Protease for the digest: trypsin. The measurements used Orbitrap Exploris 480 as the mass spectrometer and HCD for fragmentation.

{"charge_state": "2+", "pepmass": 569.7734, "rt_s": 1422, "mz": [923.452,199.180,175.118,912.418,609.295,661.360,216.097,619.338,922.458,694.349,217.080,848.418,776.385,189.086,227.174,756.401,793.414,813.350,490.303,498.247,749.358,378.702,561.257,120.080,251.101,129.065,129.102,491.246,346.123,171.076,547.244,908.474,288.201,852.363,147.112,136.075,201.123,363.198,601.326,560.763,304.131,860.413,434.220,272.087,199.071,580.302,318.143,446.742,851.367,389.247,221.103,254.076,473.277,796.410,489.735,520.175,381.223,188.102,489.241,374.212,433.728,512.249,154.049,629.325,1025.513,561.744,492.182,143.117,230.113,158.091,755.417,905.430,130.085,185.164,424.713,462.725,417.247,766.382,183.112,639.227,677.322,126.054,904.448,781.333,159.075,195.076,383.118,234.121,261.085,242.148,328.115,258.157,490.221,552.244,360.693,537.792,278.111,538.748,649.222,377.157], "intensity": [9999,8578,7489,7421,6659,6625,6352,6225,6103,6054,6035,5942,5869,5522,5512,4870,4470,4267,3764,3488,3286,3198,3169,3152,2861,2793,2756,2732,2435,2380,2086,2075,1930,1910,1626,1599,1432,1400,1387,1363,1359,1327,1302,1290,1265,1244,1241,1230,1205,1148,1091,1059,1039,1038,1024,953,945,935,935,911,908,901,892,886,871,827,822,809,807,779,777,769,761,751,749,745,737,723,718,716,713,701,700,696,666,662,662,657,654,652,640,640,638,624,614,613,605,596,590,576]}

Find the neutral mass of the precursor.
1137.532 Da, from (m/z − 1.00728) × 2.

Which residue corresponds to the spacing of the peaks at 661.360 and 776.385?
Observed 115.025, residue mass 115.027, matched to aspartate (D).

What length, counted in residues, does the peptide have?
Peptide length = 10 residues.

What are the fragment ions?
y8 at 923.45; y1 at 175.12; y6 at 661.36; b2 at 216.10; y7 at 776.39; p-17^2 at 561.26; imm F at 120.08; y3 at 363.20; b2-17 at 199.07; a2 at 188.10; y1-17 at 158.09; y2-18 at 258.16

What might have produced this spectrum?
1) TNFDGLQSTR: 90%